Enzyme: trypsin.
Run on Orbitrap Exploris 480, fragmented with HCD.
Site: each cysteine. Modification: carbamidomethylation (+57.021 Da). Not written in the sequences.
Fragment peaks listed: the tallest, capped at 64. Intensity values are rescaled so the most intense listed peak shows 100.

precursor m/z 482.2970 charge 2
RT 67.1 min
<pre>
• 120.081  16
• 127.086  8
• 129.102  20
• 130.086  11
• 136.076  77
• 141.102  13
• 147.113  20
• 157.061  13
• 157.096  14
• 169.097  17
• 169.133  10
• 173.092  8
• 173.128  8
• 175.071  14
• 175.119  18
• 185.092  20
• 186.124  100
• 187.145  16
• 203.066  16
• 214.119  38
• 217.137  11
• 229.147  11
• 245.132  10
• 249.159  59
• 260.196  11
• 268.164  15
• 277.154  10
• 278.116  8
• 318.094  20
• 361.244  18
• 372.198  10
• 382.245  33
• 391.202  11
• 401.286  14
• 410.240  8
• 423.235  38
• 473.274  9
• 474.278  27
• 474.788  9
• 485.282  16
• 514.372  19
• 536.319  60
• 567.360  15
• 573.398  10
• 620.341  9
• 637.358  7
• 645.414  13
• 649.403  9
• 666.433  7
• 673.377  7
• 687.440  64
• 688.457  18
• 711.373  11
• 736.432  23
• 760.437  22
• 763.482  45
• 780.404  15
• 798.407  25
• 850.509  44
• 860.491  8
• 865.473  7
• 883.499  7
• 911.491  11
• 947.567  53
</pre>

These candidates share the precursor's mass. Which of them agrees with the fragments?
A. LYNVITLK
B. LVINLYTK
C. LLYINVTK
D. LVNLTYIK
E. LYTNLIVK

LYNVITLK (A).

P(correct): 99%
Peak assignments: 147.113 = y1 +K; 260.196 = y2 +L; 361.244 = y3 +T; 573.398 = y5 +VI; 687.440 = y6 +N; 850.509 = y7 +Y; 277.154 = b2 +LY; 391.202 = b3 +N; 129.102 = y1-H2O; 130.086 = y1-NH3; 249.159 = a2; 136.076 = imm. Y
Looks chimeric with: TNRIPESIITFR [z=3] - 175.119 = y1; 372.198 = b3; 423.235 = y3; 485.282 = b4; 536.319 = y4; 649.403 = y5; 736.432 = y6; 798.407 = b7; 865.473 = y7; 911.491 = b8